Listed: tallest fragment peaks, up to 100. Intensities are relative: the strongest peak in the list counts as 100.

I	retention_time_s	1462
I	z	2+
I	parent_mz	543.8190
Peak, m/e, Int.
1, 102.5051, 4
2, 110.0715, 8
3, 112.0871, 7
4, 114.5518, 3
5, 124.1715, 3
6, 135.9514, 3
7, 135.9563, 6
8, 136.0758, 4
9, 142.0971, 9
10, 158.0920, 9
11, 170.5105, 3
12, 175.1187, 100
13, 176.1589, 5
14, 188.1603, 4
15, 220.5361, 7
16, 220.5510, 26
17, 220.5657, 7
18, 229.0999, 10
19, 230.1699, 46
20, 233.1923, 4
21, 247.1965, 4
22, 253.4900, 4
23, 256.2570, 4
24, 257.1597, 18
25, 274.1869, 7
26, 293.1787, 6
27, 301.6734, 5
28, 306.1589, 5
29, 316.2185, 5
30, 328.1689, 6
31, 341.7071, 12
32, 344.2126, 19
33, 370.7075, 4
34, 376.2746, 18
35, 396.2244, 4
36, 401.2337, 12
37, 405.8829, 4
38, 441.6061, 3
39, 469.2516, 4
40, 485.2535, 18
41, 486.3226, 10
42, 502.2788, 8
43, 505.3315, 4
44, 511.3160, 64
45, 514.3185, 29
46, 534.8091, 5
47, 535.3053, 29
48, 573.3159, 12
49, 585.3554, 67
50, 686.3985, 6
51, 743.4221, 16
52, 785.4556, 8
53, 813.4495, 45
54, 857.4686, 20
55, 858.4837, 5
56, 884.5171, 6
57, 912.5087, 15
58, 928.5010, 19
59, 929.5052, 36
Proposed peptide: [+229.1629]-NGIAPMVR (prob. 0.99)
Formula: C44[13C]4H84N13[15N]O12S | Calculated monoisotopic mass: 1085.6218 Da | Matched intensity: 62% | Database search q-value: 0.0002 | From protein: Sulfite reductase (tusE, A0A6P1ZFL0) | Protein positions: 60-67 | Protein's organism: Oceanidesulfovibrio marinus
Explained peaks: [(112.0871, "immonium R-17"), (158.0920, "y_1-17"), (175.1187, "y_1"), (229.0999, "PM internal"), (230.1699, "cleaved tag"), (257.1597, "y_2-17"), (274.1869, "y_2"), (316.2185, "a_1"), (328.1689, "PMV internal"), (344.2126, "b_1"), (401.2337, "b_2"), (485.2535, "y_4-17"), (486.3226, "a_3"), (502.2788, "y_4"), (514.3185, "b_3"), (534.8091, "prec-18^2"), (535.3053, "prec-17^2"), (573.3159, "y_5"), (585.3554, "b_4"), (686.3985, "y_6"), (743.4221, "y_7"), (785.4556, "a_6"), (813.4495, "b_6"), (884.5171, "a_7"), (912.5087, "b_7")]

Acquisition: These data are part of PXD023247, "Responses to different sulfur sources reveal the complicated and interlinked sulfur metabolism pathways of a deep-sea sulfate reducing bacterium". The sample was taken from Oceanidesulfovibrio marinus. Experimental condition: run type: fraction series; strain: CS1; material: cells. Proteolysis: trypsin. Data were collected with HCD fragmentation on Q Exactive Plus.